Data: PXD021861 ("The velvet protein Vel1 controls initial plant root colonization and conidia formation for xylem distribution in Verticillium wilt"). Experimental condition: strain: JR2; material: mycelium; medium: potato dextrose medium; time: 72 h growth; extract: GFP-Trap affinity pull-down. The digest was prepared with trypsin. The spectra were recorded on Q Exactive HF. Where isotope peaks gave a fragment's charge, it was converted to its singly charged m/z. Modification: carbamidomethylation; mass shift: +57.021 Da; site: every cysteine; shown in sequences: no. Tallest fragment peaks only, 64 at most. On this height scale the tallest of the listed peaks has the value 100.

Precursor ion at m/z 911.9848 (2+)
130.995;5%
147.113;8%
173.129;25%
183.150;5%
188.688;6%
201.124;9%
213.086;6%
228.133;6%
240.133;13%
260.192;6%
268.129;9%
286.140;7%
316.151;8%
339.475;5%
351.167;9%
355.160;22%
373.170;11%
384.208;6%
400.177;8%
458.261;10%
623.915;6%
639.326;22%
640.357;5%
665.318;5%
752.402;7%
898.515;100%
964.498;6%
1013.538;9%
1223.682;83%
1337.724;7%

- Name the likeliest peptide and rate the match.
  SIDGLNPLDPQWQVIK
Probability correct: 99%

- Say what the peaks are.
  * 898.515 = y7
* 1223.682 = y10
* 173.129 = a2
* 355.160 = b4-18
* 639.326 = internal-PQWQV
* 373.170 = b4
* 1013.538 = y8
* 201.124 = b2
* 147.113 = y1
* 316.151 = b3
* 286.140 = internal-IDG
* 1337.724 = y11
* 228.133 = internal-LN
* 213.086 = internal-DP